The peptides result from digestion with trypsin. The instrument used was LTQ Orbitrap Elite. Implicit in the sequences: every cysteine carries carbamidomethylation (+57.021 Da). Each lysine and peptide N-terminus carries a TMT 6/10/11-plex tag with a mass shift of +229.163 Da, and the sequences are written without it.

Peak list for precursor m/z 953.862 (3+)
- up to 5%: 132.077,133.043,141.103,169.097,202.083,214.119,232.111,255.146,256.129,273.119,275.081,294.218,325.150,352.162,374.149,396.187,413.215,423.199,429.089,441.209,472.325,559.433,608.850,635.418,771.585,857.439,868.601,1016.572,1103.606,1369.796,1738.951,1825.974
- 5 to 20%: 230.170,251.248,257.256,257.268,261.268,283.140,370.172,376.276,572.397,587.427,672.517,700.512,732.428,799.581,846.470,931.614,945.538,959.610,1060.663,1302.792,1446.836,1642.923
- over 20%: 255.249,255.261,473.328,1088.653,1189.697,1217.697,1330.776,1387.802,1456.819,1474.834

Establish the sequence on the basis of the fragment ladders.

At charge 3+, a precursor m/z of 953.862 gives a neutral mass of 2858.564 Da.

y ions in order from the C-terminus, measured from water plus a proton (19.018):
y1 376.276: +357.258 = K(+229.16)
y2 473.328: +97.052 = P
y3 572.397: +99.069 = V
y4 732.428: +160.031 = C(+57.02)
y5 846.470: +114.042 = N
y6 945.538: +99.068 = V
y7 1016.572: +71.034 = A
y8 1103.606: +87.034 = S
Beyond the last y ion, up to the whole peptide (MH+): 1755.97 = a gap of unknown composition

b ladder as read from the N-terminus, with a proton (1.007) as the base:
b1 587.427: +586.420 = K(+229.16) with the terminal +229.16
b2 700.512: +113.085 = L/I
b3 799.581: +99.069 = V
b4 959.610: +160.029 = C(+57.02)
b5 1088.653: +129.043 = E
b6 1217.697: +129.044 = E
b7 1330.776: +113.079 = L/I
b8 1387.802: +57.026 = G
b9 1474.834: +87.032 = S
b11 1642.923: +168.089 = a gap consistent with A + P

Across the two ladders, b 1642.923 to the complement of y 1103.606: 114.05 = N

These singly charged ions give only part of the sequence: KLVCEELGS[168.089]NSAVNCVPK. Mass does not tell L from I, so L stands for either.

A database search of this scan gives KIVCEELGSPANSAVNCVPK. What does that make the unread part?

- PA: calculated 168.090, observed 168.089
Its calculated mass is 2858.560 Da, and the precursor gives 2858.564.

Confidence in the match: very strong
Fragment assignments:
| m/z | ion |
|---|---|
| 376.276 | y(1) |
| 473.328 | y(2) |
| 572.397 | y(3) |
| 732.428 | y(4) |
| 846.470 | y(5) |
| 945.538 | y(6) |
| 1016.572 | y(7) |
| 1103.606 | y(8) |
| 587.427 | b(1) |
| 294.218 | b(1)²⁺ |
| 700.512 | b(2) |
| 799.581 | b(3) |
| 959.610 | b(4) |
| 1088.653 | b(5) |
| 1217.697 | b(6) |
| 1330.776 | b(7) |
| 1387.802 | b(8) |
| 1474.834 | b(9) |
| 1642.923 | b(11) |
| 1369.796 | b(8)-H2O |
| 1456.819 | b(9)-H2O |
| 1738.951 | b(12)-H2O |
| 1825.974 | b(13)-H2O |
| 559.433 | a(1) |
| 672.517 | a(2) |
| 771.585 | a(3) |
| 931.614 | a(4) |
| 1060.663 | a(5) |
| 1189.697 | a(6) |
| 1302.792 | a(7) |
| 1446.836 | a(9) |
| 141.103 | int(PA-CO) |
| 169.097 | int(PA) |
| 202.083 | int(NS) |
| 214.119 | int(VN) |
| 256.129 | int(SPA) |
| 273.119 | int(ANS) |
| 275.081 | int(NC) |
| 283.140 | int(PAN) |
| 370.172 | int(SPAN) |
| 374.149 | int(VNC) |
| 441.209 | int(PANSA) |
| 133.043 | Imm-C(cam) |
| 230.170 | cleaved tag |